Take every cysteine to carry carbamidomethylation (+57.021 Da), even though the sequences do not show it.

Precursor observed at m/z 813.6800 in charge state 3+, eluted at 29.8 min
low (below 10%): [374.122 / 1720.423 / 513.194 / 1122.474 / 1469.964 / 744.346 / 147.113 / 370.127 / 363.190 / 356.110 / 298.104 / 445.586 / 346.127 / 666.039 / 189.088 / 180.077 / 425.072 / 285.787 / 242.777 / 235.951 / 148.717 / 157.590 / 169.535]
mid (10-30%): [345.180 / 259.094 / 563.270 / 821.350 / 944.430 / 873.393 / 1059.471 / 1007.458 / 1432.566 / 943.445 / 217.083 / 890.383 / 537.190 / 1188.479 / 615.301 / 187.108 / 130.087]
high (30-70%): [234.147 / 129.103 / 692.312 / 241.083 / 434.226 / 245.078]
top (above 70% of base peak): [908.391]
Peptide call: KVEEEQ[Deamidated]EADEEDVSEEEAESK
Estimated probability: 0.99
Mods: deamidation on Q6
Chemical formula: C97H151N23O50
Theoretical neutral mass: 2437.9980 Da
Intensity explained: 80%
Bond coverage: 14 of 20
Source protein: Thioredoxin-related transmembrane protein 1 (TMX1, Q9H3N1)
Residues: 234-254
Species: Homo sapiens
Observed mass: 2438.018 Da
Peak labels:
  908.391 y8
  234.147 y2
  129.103 y1-18
  692.312 y6
  241.083 int(EE-18)
  434.226 y4
  245.078 int(DE)
  345.180 y3-18
  259.094 int(EE)
  563.270 y5
  821.350 y7
  944.430 b8
  873.393 b7
  1007.458 y9
  1432.566 b12
  217.083 int(SE)
  890.383 y8-18
  615.301 b5
  187.108 int(VS)
  130.087 y1-17
  374.122 int(DEE)
  1122.474 y10
  744.346 b6
  147.113 y1
  363.190 y3
  356.110 int(DEE-18)
  346.127 int(SEE)
  189.088 int(SE-28)

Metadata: Biological source: Homo sapiens. Cleaved with trypsin. The spectra were recorded with HCD fragmentation.